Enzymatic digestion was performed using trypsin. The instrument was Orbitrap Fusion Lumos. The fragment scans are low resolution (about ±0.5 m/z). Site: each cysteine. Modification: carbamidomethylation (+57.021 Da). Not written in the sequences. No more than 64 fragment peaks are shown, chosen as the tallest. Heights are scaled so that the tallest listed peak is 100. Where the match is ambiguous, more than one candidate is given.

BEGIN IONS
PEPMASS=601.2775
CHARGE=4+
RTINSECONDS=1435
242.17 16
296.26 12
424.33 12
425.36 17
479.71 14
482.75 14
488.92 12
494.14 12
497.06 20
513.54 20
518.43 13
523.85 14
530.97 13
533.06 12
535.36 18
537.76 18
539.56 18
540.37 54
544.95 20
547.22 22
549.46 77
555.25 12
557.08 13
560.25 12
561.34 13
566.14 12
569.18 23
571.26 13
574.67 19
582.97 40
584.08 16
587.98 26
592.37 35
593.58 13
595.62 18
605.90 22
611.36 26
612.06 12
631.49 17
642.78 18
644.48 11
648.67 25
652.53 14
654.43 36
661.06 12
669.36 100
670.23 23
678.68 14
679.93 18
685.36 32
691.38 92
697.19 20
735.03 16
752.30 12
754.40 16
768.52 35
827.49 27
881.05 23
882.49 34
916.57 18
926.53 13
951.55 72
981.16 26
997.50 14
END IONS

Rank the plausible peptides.
- EALQEAGM[+15.9949]DKDTSQNVEDIHR (prob. 99%)

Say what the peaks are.
y3 (425.36); y4 (540.37); y5 (669.36); y6 (768.52); y7 (882.49); y9²⁺ (549.46); y15²⁺ (881.05); y16²⁺ (916.57); y17³⁺ (654.43); b5 (571.26); b3-H2O (296.26); b13²⁺ or y18³⁺ (697.19); y5 isotope (670.23)